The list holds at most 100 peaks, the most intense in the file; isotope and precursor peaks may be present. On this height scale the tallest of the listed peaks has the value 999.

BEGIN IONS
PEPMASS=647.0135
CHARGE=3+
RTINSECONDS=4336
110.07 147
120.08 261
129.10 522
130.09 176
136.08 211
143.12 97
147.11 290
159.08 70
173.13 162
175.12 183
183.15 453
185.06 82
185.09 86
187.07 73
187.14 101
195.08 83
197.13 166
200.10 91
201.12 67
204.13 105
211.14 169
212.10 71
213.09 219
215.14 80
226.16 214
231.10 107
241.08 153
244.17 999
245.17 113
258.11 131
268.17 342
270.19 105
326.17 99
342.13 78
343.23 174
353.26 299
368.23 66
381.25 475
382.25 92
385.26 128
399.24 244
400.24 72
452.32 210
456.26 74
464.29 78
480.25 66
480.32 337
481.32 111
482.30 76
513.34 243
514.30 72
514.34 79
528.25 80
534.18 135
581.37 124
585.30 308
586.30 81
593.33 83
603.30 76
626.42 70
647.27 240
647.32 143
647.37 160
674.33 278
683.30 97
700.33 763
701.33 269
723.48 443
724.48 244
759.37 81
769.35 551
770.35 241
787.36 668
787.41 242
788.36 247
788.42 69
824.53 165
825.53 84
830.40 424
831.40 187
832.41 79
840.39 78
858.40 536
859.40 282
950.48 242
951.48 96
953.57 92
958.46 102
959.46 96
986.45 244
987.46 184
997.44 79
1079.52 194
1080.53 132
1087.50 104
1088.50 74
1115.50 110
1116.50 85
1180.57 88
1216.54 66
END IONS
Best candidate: RLEGEDSAQETPIGLVPK, 99%
Mods: none
Error: +6.6 ppm
Matched intensity: 63%
Backbone bonds with an ion: 15 of 17
Species: Mus musculus
Neutral mass: 1938.019 Da
Residues the ladder does not order: R1-L2, G14-L15
Ion assignments: 129.10 y(1)-H2O; 130.09 y(1)-NH3; 147.11 y(1); 226.16 y(2)-H2O; 244.17 y(2); 245.17 y(2) isotope; 268.17 int PIG; 270.19 b(2); 343.23 y(3); 381.25 int PIGL; 382.25 int PIGL isotope; 399.24 b(3); 400.24 b(3) isotope; 456.26 b(4); 480.32 int PIGLV; 481.32 int PIGLV isotope; 513.34 y(5); 514.34 y(5) isotope; 585.30 b(5); 586.30 b(5) isotope; 626.42 y(6); 683.30 b(6)-NH3; 700.33 b(6); 701.33 b(6) isotope; 723.48 y(7); 724.48 y(7) isotope; 759.37 a(7); 769.35 b(7)-H2O; 770.35 b(7)-H2O isotope; 787.36 b(7); 788.36 b(7) isotope; 824.53 y(8); 825.53 y(8) isotope; 830.40 a(8); 831.40 a(8) isotope; 832.41 a(8) 2nd isotope; 840.39 b(8)-H2O; 858.40 b(8); 859.40 b(8) isotope; 953.57 y(9); 958.46 a(9); 959.46 a(9) isotope; 986.45 b(9); 987.46 b(9) isotope; 1087.50 a(10); 1088.50 a(10) isotope; 1115.50 b(10); 1116.50 b(10) isotope; 1216.54 b(11)

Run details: The sample derives from Mus musculus. Proteomic comparison of isolated lung alveolar type 2 cells from postnatal day 21 mice. Mice carry the surfactant protein C I73T knock-in mutation, with or without AT2-specific Emc3 deletion, and are compared with controls. The aim is to see how Emc3 loss changes the proteome altered by the mutation. Conditions of this sample: strain: C57BL/6J; material: isolated lung alveolar type 2 cells; genotype: Sftpc I73T knock-in with Emc3 deletion in AT2 cells (I73T/CreERT;Emc3 flox/flox). Proteolysis was carried out with trypsin. For these measurements the instrument was Q Exactive HF and fragmentation was done by HCD.